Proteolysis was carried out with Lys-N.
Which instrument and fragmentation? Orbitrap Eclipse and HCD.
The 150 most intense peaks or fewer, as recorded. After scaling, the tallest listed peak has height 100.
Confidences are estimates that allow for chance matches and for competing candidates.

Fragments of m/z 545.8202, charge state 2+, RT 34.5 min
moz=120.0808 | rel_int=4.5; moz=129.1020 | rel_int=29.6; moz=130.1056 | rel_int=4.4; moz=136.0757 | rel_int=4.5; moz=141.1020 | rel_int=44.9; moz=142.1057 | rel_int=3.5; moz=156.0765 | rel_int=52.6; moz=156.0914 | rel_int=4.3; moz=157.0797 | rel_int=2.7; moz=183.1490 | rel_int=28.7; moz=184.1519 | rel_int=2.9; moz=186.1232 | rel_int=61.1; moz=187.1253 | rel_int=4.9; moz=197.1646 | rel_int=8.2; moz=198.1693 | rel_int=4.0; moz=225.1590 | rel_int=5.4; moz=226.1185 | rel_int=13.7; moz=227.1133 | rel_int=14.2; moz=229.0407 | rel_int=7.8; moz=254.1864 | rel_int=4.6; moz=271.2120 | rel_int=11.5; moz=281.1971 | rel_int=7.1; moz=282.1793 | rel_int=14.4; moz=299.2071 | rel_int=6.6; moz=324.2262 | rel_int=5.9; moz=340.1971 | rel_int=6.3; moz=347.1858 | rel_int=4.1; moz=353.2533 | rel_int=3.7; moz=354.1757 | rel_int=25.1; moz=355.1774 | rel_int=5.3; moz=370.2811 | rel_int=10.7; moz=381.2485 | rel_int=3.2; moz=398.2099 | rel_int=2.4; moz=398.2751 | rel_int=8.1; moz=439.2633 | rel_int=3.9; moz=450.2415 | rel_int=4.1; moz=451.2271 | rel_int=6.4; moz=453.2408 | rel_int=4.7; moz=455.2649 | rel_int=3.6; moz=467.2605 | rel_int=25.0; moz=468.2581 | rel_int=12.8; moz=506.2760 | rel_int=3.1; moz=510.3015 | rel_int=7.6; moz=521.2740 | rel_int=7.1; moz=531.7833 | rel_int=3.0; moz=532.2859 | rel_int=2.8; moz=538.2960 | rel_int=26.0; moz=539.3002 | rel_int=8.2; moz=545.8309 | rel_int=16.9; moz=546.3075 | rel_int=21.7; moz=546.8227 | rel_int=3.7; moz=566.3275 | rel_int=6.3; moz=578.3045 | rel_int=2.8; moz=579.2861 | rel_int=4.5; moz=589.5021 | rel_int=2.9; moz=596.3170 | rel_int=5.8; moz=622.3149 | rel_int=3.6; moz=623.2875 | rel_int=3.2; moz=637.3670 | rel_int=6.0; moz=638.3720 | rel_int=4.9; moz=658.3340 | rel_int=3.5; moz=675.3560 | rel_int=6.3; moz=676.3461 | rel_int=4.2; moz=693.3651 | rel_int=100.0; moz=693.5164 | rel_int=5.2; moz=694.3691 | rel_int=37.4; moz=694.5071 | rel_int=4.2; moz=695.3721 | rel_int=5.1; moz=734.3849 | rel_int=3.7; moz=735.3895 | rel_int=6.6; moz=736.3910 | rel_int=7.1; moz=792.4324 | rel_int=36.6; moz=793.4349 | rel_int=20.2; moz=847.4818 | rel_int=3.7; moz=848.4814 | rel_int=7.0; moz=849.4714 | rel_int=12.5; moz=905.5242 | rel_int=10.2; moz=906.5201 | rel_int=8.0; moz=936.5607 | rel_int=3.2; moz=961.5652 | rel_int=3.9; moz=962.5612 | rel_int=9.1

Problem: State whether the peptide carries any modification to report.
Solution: Reportable modification: yes; carbamidomethylation on the N-terminus.

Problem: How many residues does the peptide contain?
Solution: It contains 9 residues.

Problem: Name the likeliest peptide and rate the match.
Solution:
- (cam)-KLVPQQLAH (85%)

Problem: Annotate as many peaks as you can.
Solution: 156.08 is y1, 157.08 is y1 M+1, 186.12 is b1, 187.13 is b1 M+1, 226.12 is y4-NH3++, 227.11 is y2, 271.21 is a2, 281.20 is b2-H2O, 282.18 is b2-NH3, 299.21 is b2, 340.20 is y3, 347.19 is y6++, 354.18 is PQQ internal, 355.18 is PQQ internal M+1, 370.28 is a3, 381.25 is b3-NH3, 398.28 is b3, 450.24 is y4-H2O, 451.23 is y4-NH3, 453.24 is VPQQ internal, 467.26 is PQQL internal, 468.26 is y4, 538.30 is PQQLA internal, 539.30 is PQQLA internal M+1, 579.29 is y5-NH3, 596.32 is y5, 676.35 is y6-NH3, 693.37 is y6, 694.37 is y6 M+1, 695.37 is y6 M+2, 792.43 is y7, 793.43 is y7 M+1, 905.52 is y8, 906.52 is y8 M+1

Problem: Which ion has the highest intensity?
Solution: Peak at m/z 693.3651, assigned y6: the last 6 residues (PQQLAH), charge 1+.

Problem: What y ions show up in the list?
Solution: y1, y2, y3, y4, y5, y6, y7 and y8.

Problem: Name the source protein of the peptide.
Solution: Cytochrome c oxidase subunit 5B, mitochondrial (COX5B, P10606), residues 121 to 129.

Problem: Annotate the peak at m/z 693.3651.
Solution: m/z 693.3651 is y6: the last 6 residues (PQQLAH), charge 1+.